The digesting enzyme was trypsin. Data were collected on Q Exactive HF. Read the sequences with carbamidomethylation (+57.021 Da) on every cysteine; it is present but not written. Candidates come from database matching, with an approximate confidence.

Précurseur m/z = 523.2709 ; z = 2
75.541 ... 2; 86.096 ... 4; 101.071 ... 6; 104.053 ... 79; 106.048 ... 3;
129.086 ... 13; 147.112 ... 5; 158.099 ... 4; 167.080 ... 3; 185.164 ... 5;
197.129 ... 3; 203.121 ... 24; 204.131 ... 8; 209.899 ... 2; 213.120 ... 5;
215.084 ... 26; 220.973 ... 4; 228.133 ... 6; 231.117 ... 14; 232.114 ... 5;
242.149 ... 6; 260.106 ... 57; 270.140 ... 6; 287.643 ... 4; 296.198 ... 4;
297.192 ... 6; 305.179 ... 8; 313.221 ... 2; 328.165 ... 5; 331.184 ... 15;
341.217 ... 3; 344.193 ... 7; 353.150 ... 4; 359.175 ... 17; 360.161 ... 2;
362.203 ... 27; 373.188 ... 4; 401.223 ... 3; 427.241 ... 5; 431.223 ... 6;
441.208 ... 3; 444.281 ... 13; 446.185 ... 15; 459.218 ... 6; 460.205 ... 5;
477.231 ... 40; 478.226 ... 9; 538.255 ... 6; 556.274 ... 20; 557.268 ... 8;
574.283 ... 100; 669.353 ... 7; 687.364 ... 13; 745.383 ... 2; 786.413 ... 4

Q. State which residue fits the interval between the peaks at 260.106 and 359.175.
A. Measured gap 99.069 versus residue mass 99.068: a match to valine (V).

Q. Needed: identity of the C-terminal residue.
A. K, lysine.

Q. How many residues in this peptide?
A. 11 amino acid residues.

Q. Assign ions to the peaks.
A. {"immonium L/I": 86.10, "a2": 101.07, "immonium M": 104.05, "y1": 147.11, "int. MV-CO": 203.12, "y2": 204.13, "int. MV": 231.12, "a3": 232.11, "b3": 260.11, "y6(2+)": 287.64, "y3": 305.18, "y7(2+)": 344.19, "b4": 359.18, "y4": 362.20, "y5-H2O": 459.22, "y5-NH3": 460.21, "y5": 477.23, "y6-H2O": 556.27, "y6": 574.28, "y7-H2O": 669.35, "y7": 687.36}

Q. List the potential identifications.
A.
1. GAMVLPN(deam)GTGK (almost certain)

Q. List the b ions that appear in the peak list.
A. b3 and b4.

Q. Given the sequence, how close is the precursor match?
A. m/z (calc) = 523.2710; error = -0.1 ppm.

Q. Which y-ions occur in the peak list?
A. y1, y2, y3, y4, y5, y6 and y7.

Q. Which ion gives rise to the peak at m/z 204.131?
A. m/z 204.131 is y2: the last 2 residues (GK), charge 1+.